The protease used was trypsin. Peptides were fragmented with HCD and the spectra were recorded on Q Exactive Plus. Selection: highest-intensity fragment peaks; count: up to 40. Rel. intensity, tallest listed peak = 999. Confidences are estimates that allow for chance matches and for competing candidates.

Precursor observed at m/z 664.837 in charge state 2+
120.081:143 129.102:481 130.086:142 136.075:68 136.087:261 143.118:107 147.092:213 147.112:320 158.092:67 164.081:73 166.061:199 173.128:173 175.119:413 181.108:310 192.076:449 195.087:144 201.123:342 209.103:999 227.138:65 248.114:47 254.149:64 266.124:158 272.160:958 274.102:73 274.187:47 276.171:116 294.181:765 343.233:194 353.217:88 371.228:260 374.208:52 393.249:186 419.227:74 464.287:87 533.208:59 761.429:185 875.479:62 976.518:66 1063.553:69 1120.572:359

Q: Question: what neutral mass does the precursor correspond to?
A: With 1.00728 as the proton mass, (m/z − 1.00728) × 2 = 1327.659 Da.

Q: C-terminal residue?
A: Residue: arginine (R).

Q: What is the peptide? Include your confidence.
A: AHGSTNPYNIVR, high, 99%

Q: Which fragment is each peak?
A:
| m/z | ion |
|---|---|
| 175.119 | y1 |
| 274.187 | y2 |
| 761.429 | y6 |
| 875.479 | y7 |
| 976.518 | y8 |
| 1063.553 | y9 |
| 1120.572 | y10 |
| 209.103 | b2 |
| 266.124 | b3 |
| 158.092 | y1-NH3 |
| 248.114 | b3-H2O |
| 181.108 | a2 |
| 136.075 | imm. Y |